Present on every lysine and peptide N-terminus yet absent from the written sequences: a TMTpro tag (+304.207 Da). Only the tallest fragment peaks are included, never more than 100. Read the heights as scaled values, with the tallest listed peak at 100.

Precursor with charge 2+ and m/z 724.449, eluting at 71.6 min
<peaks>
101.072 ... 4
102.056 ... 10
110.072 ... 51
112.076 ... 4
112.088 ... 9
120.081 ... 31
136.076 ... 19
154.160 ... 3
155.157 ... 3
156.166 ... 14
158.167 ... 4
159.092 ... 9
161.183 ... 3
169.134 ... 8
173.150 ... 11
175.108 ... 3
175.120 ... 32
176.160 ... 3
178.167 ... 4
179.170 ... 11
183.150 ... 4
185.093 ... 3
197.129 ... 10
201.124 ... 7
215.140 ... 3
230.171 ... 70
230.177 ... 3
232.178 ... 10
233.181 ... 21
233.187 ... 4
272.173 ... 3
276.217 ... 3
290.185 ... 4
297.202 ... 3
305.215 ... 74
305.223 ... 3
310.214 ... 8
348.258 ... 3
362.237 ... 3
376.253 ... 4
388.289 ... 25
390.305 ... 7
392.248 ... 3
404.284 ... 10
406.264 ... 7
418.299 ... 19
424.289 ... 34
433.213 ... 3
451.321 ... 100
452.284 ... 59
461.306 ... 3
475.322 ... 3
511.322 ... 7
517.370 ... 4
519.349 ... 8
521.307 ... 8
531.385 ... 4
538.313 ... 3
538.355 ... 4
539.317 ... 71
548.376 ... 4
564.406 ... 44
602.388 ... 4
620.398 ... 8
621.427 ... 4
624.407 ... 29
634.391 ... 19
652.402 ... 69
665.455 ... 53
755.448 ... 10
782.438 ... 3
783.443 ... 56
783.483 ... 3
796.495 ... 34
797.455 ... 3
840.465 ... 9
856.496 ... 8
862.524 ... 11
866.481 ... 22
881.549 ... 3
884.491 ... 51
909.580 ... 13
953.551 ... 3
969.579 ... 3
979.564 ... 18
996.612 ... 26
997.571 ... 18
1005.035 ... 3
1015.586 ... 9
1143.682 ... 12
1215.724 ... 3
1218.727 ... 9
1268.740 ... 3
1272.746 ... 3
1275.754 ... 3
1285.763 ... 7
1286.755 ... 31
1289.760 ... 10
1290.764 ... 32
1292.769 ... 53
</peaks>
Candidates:
  FSLMTLK	almost certain
Mods: only the fixed ones; Elemental formula: C55[13C]14H116N10[15N]4O16S; Matched intensity: 56%; Backbone bonds with an ion: 6 of 6; Measured neutral mass: 1446.883 Da
Peak assignments:
y1 451.321
tag ion 305.215
b2 539.317
b3 652.402
b1 452.284
b4 783.443
y3 665.455
b5 884.491
y2 564.406
y4 796.495
a1 424.289
imm. F 120.081
a3 624.407
y6 996.612
b5-H2O 866.481
b3-H2O 634.391
b6-H2O 979.564
b6 997.571
y5 909.580
a4 755.448
int TL-H2O 197.129
b2-H2O 521.307
a5 856.496
int SL 201.124
a2 511.322
a6 969.579
int SLMT 433.213
int TL 215.140

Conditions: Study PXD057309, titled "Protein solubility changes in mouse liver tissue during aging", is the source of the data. The sample under study is from Mus musculus. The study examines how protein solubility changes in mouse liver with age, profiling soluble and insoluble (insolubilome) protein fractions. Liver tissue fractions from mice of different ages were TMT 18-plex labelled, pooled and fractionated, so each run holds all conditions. Sample details: run type: fraction series; material: liver; fraction: 22. Proteins were digested with trypsin. Acquisition: HCD on Orbitrap Exploris 480.